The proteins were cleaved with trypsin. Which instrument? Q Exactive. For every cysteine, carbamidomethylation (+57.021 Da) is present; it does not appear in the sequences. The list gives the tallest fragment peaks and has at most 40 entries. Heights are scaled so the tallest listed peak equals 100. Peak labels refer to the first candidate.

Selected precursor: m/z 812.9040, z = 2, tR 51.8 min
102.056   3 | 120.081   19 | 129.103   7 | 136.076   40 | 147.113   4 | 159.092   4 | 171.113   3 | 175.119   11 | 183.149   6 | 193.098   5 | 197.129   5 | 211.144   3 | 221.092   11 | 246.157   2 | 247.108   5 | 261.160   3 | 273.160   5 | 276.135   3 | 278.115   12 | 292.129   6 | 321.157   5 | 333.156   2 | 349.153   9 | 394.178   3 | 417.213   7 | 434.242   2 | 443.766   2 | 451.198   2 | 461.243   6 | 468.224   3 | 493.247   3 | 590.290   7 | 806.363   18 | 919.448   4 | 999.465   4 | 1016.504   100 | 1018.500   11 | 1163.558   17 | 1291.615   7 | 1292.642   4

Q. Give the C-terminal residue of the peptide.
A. Residue: arginine (R).

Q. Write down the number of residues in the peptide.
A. Length: 15 residues.

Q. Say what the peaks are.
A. y9 = 1016.504 | imm Y = 136.076 | imm F = 120.081 | y7 = 806.363 | y10 = 1163.558 | GYG internal = 278.115 | y1 = 175.119 | GY internal = 221.092 | GYGA internal = 349.153 | y5 = 590.290 | y12 = 1291.615 | y4 = 461.243 | YGA internal = 292.129 | PL-CO internal = 183.149 | GY-CO internal = 193.098 | y8 = 919.448 | y9-NH3 = 999.465 | GAF internal = 276.135 | b2 = 171.113 | PL internal = 211.144 | imm E = 102.056 | y2 = 246.157

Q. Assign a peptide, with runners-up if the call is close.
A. {"IGYGAFPLSEENTAR": "99%"}

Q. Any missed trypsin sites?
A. No missed cleavages.

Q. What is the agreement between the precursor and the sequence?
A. The error is +2.6 ppm, given a calculated m/z of 812.9019.

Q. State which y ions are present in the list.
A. y1, y2, y4, y5, y7, y8, y9, y10 and y12.

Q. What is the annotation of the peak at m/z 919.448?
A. The peak at m/z 919.448 comes from y8, that is, the last 8 residues (LSEENTAR), charge 1+.